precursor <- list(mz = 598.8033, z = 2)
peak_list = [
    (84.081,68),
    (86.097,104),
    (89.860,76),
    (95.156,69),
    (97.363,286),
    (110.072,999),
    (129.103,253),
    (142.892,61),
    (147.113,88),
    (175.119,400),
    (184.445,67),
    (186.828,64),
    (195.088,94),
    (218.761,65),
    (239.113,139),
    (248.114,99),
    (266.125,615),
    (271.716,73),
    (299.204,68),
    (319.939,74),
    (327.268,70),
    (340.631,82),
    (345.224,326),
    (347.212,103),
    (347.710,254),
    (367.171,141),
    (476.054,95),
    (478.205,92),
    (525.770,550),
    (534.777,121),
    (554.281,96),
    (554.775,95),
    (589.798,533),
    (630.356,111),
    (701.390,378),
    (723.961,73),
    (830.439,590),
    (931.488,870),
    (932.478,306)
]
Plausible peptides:
1. AGHTEAAVDVAR: secure, 99%
Formula: C49H81N17O18 | Bond coverage: 7 of 11 | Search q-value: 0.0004 | From protein: 3,4-dihydroxy-2-butanone 4-phosphate synthase (ribB, A1B2B1) | Position in protein: 155-166 | Protein's organism: Paracoccus denitrificans | Measured neutral mass: 1195.592 Da | Stretches of unproven order: A1-G2, A7-D9, V10-A11
Annotation: 110.07 -> immonium H, 931.49 -> y9, 266.13 -> b3, 830.44 -> y8, 525.77 -> y10-18^2, 589.80 -> precursor-18^2, 175.12 -> y1, 701.39 -> y7, 345.22 -> y3, 367.17 -> b4, 239.11 -> int. HT, 534.78 -> y10^2, 630.36 -> y6, 248.11 -> b3-18, 554.28 -> y11-18^2, 554.78 -> y11-17^2, 195.09 -> int. GH, 478.21 -> b5-18

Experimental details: Source organism: Paracoccus denitrificans SD1. Sample details: material: cells. The peptides come from proteins digested with trypsin. Mass spectrometer: Orbitrap Exploris 480. Fragmentation method: HCD.